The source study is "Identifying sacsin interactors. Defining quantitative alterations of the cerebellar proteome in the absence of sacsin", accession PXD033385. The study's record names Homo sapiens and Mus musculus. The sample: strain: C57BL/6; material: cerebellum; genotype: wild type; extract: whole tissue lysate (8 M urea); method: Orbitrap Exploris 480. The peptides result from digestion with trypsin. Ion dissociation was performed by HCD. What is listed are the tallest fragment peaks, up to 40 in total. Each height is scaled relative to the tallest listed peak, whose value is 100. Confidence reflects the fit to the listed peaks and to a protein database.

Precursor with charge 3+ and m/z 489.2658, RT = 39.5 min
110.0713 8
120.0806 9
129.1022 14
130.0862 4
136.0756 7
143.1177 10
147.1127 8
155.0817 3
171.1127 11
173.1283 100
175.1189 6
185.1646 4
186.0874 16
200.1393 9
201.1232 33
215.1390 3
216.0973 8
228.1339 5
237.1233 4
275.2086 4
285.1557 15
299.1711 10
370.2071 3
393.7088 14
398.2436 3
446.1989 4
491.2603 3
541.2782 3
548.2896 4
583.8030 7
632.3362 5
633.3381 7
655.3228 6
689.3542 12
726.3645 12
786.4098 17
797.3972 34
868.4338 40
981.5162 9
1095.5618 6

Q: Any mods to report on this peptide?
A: No modification to report.

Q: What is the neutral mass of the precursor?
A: Taking the proton mass 1.00728 off the m/z and then multiplying by 3 gives 1464.776 Da.

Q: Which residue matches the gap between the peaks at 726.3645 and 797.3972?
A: Subtraction gives 71.0327, which matches the residue mass of alanine (A) (71.0371).

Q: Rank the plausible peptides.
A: SLVANLAAANCYKK - very high, 99%

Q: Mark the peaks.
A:
129.1022: y1-H2O
130.0862: y1-NH3
136.0756: immonium Y
143.1177: int. VA-CO
147.1127: y1
171.1127: int. VA
173.1283: a2
186.0874: int. AN
200.1393: int. NL-CO
201.1232: b2
228.1339: int. NL
275.2086: y2
285.1557: int. VAN
299.1711: int. ANL
370.2071: int. ANLA
491.2603: y9^2
541.2782: y4
548.2896: y10^2
583.8030: y11^2
633.3381: y12^2
655.3228: y5
726.3645: y6
797.3972: y7
868.4338: y8
981.5162: y9
1095.5618: y10

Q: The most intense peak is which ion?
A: m/z 173.1283 is due to a2, that is, the first 2 residues (SL), charge 1+, minus CO.

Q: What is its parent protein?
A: Adenosine kinase (Adk, P55264, Mus musculus), residues 149 to 162.

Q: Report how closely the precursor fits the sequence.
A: The calculated m/z equals 489.2659; accordingly, the error equals -0.2 ppm.

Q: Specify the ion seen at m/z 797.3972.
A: The peak at m/z 797.3972 belongs to y7, i.e. the last 7 residues (AANCYKK), charge 1+.